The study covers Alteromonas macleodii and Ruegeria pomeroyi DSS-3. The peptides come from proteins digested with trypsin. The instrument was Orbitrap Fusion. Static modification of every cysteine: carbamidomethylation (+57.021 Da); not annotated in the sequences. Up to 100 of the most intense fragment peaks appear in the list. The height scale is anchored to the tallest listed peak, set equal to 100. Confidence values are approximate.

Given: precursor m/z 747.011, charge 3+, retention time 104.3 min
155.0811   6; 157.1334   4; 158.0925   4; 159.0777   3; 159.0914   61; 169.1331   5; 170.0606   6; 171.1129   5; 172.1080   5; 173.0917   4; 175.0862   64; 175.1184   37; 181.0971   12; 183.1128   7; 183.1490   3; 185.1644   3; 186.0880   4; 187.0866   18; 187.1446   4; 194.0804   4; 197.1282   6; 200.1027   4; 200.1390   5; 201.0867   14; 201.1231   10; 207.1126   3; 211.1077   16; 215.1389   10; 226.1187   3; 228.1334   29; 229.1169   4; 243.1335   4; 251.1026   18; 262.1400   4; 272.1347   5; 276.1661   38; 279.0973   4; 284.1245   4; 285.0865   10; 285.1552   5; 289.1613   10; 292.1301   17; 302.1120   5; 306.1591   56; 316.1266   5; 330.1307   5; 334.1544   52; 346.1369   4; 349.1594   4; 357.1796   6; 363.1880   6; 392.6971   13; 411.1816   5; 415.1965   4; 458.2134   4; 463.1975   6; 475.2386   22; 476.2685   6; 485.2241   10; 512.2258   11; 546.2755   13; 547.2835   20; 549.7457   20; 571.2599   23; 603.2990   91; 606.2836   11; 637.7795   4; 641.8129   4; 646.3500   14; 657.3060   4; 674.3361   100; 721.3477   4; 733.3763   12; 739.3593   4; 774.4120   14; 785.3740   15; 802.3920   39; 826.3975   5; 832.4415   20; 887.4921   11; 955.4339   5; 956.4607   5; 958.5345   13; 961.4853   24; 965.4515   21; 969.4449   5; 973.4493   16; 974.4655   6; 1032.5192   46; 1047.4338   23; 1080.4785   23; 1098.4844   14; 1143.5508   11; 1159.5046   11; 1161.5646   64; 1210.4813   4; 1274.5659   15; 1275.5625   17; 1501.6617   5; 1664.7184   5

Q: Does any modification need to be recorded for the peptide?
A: No modifications to list.

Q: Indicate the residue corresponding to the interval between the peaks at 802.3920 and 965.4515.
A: Observed difference: 163.0595. Matching residue: tyrosine (Y). Residue mass: 163.0633.

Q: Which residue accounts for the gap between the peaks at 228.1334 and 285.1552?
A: The gap equals 57.0218 and corresponds to glycine (G), which has a residue mass of 57.0215.

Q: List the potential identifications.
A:
* VQGPGHYSFWDYQAGAWNR, firm

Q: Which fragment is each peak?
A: 674.3361 [y6], 603.2990 [y5], 159.0914 [Imm-W], 802.3920 [y7], 175.1184 [y1], 228.1334 [b2], 571.2599 [b10-H2O++], 1080.4785 [y9], 475.2386 [y3], 965.4515 [y8], 1275.5625 [b11 isotope], 973.4493 [b9], 211.1077 [b2-NH3], 785.3740 [y7-NH3], 1274.5659 [b11], 546.2755 [y4], 289.1613 [y2], 285.1552 [b3], 272.1347 [y2-NH3], 200.1390 [a2], 955.4339 [b9-H2O], 158.0925 [y1-NH3], 721.3477 [b7-H2O], 458.2134 [y3-NH3], 637.7795 [b11++], 657.3060 [y6-NH3], 739.3593 [b7], 200.1027 [AGA internal], 349.1594 [GPGH internal]
Probably co-isolated: FWEAEVQELTDK [z=2] - 262.1400 [y2], 334.1544 [b2], 363.1880 [y3], 463.1975 [b3], 476.2685 [y4], 832.4415 [y7], 961.4853 [y8], 1032.5192 [y9], 1161.5646 [y10]